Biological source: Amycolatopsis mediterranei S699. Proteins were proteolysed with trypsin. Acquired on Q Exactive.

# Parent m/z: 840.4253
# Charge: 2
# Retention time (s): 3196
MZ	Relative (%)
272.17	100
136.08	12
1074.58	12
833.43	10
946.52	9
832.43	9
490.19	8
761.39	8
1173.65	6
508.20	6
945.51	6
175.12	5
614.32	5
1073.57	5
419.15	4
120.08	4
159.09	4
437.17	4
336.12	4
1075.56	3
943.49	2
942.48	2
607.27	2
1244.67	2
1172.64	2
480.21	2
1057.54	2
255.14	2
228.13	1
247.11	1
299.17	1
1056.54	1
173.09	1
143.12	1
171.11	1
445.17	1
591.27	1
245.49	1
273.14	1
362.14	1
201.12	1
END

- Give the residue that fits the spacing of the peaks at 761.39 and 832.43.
  The gap equals 71.04 and corresponds to alanine (A), which has a residue mass of 71.04.

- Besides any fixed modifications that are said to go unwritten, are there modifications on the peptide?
  No, none.

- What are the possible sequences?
  - DGYTAVQLAFGAVDPR | 99%

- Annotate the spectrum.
  imm F (120.08), imm Y (136.08), int(AV-CO) (143.12), int(AV) (171.11), int(TA) (173.09), y1 (175.12), int(VQ) (228.13), y2-NH3 (255.14), y2 (272.17), int(AVQ) (299.17), b3 (336.12), b4-H2O (419.15), b4 (437.17), a5 (480.21), b5-H2O (490.19), b5 (508.20), b6 (607.27), y6 (614.32), y7 (761.39), y8 (832.43), y9 (945.51), y10-NH3 (1056.54), y10-NH3 M+1 (1057.54), y10 (1073.57), y11 (1172.64)

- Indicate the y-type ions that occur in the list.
  y1, y2, y6, y7, y8, y9, y10 and y11.

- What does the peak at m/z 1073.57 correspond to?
  The ion y10 gives the peak at m/z 1073.57; it corresponds to the last 10 residues (QLAFGAVDPR), charge 1+.

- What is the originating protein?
  Large ribosomal subunit protein uL3 (rplC, A0A9R0NRA0), residues 48 to 63.